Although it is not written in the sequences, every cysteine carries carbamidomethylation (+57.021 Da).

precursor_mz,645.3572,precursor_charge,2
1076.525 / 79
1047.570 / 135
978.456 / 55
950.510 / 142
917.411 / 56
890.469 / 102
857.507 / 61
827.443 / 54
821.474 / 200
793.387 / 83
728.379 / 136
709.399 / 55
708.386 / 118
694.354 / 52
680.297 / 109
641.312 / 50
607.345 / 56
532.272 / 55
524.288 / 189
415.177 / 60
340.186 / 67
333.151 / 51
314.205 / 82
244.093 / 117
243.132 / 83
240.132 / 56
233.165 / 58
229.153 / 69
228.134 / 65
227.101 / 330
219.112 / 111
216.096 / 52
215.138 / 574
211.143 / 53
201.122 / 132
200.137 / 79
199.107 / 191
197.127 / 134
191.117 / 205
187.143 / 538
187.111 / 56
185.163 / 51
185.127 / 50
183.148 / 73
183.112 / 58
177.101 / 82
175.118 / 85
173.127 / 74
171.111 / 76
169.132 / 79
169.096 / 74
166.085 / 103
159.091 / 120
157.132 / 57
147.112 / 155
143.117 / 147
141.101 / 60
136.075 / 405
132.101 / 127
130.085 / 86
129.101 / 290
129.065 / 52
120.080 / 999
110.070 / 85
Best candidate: ELPELTAEFIK, very high, 99%
Modifications: none; Theoretical neutral mass: 1288.6915 Da; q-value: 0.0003; Order not fixed by the main ion series: E1-L2, A7-I10
Assignments: 120.080 (imm(F)) | 215.138 (a2) | 129.101 (y1-H2O) | 821.474 (y7) | 524.288 (y9++) | 147.112 (y1) | 950.510 (y8) | 1047.570 (y9) | 708.386 (y6) | 130.085 (y1-NH3) | 243.132 (b2) | 340.186 (b3) | 607.345 (y5) | 641.312 (int. PELTAE)

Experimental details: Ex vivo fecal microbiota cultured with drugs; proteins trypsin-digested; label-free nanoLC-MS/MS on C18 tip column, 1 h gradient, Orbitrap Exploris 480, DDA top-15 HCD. Proteolysis: trypsin. Fragmentation: HCD; instrument: Orbitrap Exploris 480.